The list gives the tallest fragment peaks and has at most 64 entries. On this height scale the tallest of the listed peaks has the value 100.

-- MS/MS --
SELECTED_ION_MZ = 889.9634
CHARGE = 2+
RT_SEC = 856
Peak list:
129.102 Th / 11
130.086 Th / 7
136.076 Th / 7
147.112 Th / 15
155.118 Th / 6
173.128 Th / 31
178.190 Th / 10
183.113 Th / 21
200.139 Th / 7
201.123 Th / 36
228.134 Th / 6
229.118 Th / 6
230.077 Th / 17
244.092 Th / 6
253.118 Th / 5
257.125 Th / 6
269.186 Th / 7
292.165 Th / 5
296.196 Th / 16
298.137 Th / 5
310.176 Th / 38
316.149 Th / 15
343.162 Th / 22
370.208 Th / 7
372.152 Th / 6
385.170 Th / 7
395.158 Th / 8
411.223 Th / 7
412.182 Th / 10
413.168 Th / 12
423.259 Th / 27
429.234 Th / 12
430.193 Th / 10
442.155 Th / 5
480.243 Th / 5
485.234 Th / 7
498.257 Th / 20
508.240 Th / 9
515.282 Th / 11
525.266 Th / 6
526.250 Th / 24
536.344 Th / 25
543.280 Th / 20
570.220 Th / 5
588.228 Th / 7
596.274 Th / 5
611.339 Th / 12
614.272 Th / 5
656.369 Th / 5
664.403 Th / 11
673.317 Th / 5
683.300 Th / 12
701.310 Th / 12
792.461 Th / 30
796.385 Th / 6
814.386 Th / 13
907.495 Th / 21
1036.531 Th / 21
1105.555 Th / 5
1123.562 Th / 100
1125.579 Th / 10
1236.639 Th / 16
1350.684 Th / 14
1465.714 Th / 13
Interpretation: ISLDNLSEDGAQLLYK (99%)
PTMs: none; Error: +1.4 ppm; Bonds covered: 13 of 15; Neutral mass: 1777.912 Da; Order not shown by the fragments: I1-S2, G10-A11
Assignments: 129.102 y1-H2O, 130.086 y1-NH3, 136.076 imm(Y), 147.112 y1, 173.128 a2, 183.113 b2-H2O, 200.139 int NL-CO, 201.123 b2, 228.134 int NL, 229.118 int LD, 230.077 int DN, 244.092 int DGA, 257.125 int GAQ, 292.165 y2-H2O, 296.196 b3-H2O, 298.137 int SLD-H2O, 310.176 y2, 316.149 int SLD, 343.162 int LDN, 370.208 int GAQL, 372.152 int DGAQ, 411.223 b4-H2O, 423.259 y3, 429.234 b4, 430.193 int SLDN, 515.282 a5, 525.266 b5-H2O, 526.250 b5-NH3, 536.344 y4, 543.280 b5, 664.403 y5, 792.461 y7, 907.495 y8, 1036.531 y9, 1105.555 y10-H2O, 1123.562 y10, 1236.639 y11, 1350.684 y12, 1465.714 y13

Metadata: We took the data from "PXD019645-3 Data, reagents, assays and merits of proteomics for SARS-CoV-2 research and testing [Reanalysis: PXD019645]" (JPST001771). Sample conditions: material: cells. The proteins were cleaved with trypsin. Spectra were acquired on Orbitrap Fusion Lumos.